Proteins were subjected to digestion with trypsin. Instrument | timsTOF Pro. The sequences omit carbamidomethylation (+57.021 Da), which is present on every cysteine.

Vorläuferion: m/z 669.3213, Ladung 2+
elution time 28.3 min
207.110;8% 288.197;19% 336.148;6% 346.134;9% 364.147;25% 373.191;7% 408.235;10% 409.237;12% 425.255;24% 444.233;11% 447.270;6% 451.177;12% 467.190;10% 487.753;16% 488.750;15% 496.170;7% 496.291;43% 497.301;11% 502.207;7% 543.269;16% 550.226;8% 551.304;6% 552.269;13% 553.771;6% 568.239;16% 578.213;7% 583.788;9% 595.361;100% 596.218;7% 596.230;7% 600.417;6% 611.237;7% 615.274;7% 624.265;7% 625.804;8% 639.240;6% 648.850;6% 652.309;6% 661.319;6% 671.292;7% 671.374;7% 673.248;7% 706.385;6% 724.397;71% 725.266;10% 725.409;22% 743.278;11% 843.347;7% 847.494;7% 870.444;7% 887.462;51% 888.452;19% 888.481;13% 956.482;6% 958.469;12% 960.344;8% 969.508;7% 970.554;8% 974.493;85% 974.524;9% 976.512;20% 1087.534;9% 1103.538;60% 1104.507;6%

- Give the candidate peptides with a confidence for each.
  SFESYEVAHLR
Posterior probability: 99%

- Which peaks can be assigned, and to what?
  207.110 → a2
288.197 → y2
336.148 → a3
346.134 → b3-H2O
364.147 → b3
408.235 → y3-NH3
425.255 → y3
444.233 → y7^2+
451.177 → b4
487.753 → y8^2+
496.291 → y4
543.269 → y9-H2O^2+
552.269 → y9^2+
595.361 → y5
596.230 → b5-H2O
625.804 → y10^2+
706.385 → y6-H2O
724.397 → y6
725.266 → b6-H2O
743.278 → b6
870.444 → y7-NH3
887.462 → y7
956.482 → y8-H2O
974.493 → y8
1103.538 → y9

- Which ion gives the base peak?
  Peak m/z 595.361 -> y5: the last 5 residues (VAHLR), charge 1+.